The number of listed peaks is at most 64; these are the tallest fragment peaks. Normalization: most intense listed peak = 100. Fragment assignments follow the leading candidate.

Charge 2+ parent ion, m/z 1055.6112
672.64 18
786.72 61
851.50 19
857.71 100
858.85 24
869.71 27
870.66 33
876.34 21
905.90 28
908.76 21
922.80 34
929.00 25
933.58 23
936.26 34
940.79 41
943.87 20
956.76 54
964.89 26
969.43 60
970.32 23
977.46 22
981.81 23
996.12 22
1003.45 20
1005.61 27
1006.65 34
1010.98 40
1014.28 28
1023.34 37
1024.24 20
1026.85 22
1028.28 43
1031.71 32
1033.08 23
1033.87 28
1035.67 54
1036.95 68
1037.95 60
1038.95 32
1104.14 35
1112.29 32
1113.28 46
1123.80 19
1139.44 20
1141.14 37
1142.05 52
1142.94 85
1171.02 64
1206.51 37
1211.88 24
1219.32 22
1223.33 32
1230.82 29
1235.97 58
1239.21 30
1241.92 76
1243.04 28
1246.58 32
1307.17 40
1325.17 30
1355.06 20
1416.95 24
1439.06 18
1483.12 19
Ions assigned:
y6+ 672.64
y7+ 786.72
y8+ 857.71
y8+ isotope 858.85
b10+ 869.71
b11+ 940.79
y9+ 956.76
y11+ 1171.02
b14-H2O+ 1235.97
y12+ 1241.92
y12+ isotope 1243.04
y13+ 1355.06
b16+ 1439.06
y15+ 1483.12
Candidates:
1) IAAGLTTGALAITVANPTDLVK (confidence 90%)
Elemental formula: C94H164N24O30
Theoretical neutral mass: 2109.2045 Da
Matched intensity: 27%
Measured neutral mass: 2109.208 Da
Order taken from the database: I1-T7, G8-A9, I12-T13, P17-K22

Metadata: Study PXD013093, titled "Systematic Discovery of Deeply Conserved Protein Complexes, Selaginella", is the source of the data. Organism of origin: Selaginella moellendorffii. Recorded for this sample: run type: fraction series; material: green tissue; extract: native protein extract, size exclusion chromatography; fraction: SEC fraction 04. Digestion was done with trypsin. Mass spectrometer: Orbitrap Fusion Lumos. Expect fragment mass errors of up to 0.5 m/z.